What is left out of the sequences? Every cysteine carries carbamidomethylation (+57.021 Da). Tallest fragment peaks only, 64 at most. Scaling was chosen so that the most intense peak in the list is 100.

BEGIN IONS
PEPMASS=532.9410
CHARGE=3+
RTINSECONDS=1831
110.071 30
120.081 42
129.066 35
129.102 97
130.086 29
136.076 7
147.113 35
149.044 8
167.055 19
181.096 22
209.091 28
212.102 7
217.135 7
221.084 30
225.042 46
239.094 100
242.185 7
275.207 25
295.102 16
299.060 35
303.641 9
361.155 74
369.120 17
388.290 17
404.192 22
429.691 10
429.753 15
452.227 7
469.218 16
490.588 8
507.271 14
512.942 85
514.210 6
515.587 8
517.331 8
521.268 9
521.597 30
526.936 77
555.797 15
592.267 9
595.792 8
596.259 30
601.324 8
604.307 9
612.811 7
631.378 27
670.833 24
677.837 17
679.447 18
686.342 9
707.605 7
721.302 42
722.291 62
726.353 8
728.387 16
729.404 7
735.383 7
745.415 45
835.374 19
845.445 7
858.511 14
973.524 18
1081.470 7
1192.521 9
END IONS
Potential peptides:
- QPFNHDINNELKK (near certain, 99%)
Modified residues: none
Calculated monoisotopic mass: 1595.8056 Da
Error: -2.8 ppm
Backbone bonds with an ion: 11 of 12
Source protein: Inactive peptidyl-prolyl cis-trans isomerase FKBP6 (FKBP6, O75344)
Organism: Homo sapiens
Neutral mass: 1595.801 Da
Fragment ions: 110.071 is imm. H; 120.081 is imm. F; 129.102 is y_1-H2O; 130.086 is y_1-NH3; 147.113 is y_1; 209.091 is b_2-NH3; 242.185 is internal LK; 275.207 is y_2; 303.641 is b_5-H2O^2+; 361.155 is b_6-H2O^2+; 388.290 is y_3; 429.753 is y_7^2+; 469.218 is b_4-H2O; 517.331 is y_4; 526.936 is precursor-H2O^3+; 555.797 is y_9^2+; 596.259 is b_10-H2O^2+; 604.307 is y_10-NH3^2+; 612.811 is y_10^2+; 631.378 is y_5; 677.837 is y_11-NH3^2+; 686.342 is y_11^2+; 721.302 is b_6-H2O; 722.291 is b_6-NH3; 726.353 is y_12-NH3^2+; 728.387 is y_6-NH3; 745.415 is y_6; 835.374 is b_7-NH3; 858.511 is y_7; 973.524 is y_8

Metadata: Sample origin: Homo sapiens. Fragmentation = HCD.